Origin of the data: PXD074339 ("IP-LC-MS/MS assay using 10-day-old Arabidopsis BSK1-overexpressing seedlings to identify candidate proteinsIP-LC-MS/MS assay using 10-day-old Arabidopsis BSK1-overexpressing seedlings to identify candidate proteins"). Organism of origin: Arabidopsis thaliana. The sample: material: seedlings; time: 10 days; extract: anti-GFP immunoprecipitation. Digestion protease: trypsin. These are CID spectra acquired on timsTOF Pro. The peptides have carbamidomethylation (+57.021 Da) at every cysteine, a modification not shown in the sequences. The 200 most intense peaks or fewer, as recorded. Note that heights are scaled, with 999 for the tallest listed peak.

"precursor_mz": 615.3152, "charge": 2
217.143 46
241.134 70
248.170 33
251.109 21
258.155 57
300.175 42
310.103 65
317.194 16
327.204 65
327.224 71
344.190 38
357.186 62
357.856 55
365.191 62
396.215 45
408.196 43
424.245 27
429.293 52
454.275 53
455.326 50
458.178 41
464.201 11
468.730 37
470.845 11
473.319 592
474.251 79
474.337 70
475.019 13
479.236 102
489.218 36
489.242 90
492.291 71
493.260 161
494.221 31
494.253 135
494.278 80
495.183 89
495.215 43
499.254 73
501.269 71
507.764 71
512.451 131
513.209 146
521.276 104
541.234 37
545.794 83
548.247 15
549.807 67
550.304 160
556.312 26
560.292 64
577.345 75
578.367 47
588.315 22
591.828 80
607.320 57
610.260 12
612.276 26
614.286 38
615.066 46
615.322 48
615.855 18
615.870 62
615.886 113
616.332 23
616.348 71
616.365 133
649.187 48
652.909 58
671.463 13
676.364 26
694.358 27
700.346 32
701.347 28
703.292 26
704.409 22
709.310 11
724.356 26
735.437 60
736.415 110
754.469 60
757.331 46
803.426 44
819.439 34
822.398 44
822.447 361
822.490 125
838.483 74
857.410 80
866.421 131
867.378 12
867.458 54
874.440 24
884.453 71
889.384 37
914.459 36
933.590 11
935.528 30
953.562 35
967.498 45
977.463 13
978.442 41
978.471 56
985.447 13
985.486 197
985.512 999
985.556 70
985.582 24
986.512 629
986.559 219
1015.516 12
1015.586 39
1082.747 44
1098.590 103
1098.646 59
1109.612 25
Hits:
1. MIYSFDPTKK | strong
Formula: C57H88N12O16S; Error: -0.3 ppm; Intensity explained: 36%; Backbone bonds with an ion: 4 of 9; Order not shown by the fragments: S4-D6, P7-K10
Labelled peaks: 217.143 a2, 327.204 internal PTK, 408.196 b3, 473.319 y4, 493.260 y8++, 549.807 y9++, 615.322 prec++, 757.331 b6, 822.447 y7, 967.498 y8-H2O, 985.512 y8, 986.512 y8 isotope, 1098.590 y9